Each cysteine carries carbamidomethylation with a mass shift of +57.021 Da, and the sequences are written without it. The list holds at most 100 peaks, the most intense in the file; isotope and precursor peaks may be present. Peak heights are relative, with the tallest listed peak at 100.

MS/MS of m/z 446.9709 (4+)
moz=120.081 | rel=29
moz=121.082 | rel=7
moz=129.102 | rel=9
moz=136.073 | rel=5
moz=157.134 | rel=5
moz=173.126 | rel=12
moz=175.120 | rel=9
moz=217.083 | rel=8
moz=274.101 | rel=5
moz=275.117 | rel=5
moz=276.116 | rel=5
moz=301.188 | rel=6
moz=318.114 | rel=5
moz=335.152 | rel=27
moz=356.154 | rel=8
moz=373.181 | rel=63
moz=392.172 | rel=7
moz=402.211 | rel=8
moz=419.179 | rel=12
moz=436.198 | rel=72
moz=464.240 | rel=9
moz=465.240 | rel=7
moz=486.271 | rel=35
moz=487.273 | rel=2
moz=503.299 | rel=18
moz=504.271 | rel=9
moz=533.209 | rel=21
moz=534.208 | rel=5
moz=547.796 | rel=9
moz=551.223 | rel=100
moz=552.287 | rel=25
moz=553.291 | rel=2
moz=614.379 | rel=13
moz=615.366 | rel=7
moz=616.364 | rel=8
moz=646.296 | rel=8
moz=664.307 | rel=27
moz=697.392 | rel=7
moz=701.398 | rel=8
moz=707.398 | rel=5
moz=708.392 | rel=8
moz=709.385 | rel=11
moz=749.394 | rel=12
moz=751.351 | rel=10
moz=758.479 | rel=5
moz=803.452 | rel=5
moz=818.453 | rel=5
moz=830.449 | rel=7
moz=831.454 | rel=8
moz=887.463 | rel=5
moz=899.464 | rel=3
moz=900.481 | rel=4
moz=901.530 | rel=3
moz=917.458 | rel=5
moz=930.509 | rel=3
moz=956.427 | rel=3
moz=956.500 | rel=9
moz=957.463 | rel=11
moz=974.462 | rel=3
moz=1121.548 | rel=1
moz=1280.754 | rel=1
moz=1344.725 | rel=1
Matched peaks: y1 +R (175.120), y2 +C (335.152), y3 +T (436.198), y4 +D (551.223), y4^2 (276.116), y5 +L (664.307), y6 +S (751.351), b3 +RTD (373.181), b4 +I (486.271), b7 +KTD (830.449), b8 +G (887.463), b10 +FS (1121.548), y3-NH3 (419.179), y4-H2O (533.209), y5-H2O (646.296), b3-NH3 (356.154), b6-H2O (697.392), b10-H2O^2 (552.287), int(TD) (217.083), imm F (120.081), b4 13C (487.273), y4-H2O 13C (534.208)
Sequences that fit:
* RTDIKTDGFSLDTCR - high, 99%
Calculated monoisotopic mass: 1783.8523 Da | Mass error: +1.2 ppm | Explained intensity: 64% | Backbone bonds with an ion: 10 of 14 | Neutral mass: 1783.854 Da | Order taken from the database: R1-D3, K5-D7

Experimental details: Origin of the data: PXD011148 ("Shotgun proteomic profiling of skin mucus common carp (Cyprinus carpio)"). The sample under study is from Cyprinus carpio. The sample: material: skin mucus; treatment: non-exposed control; group: non-exposed control. Protein digestion was performed with trypsin. These spectra were measured on TripleTOF 5600.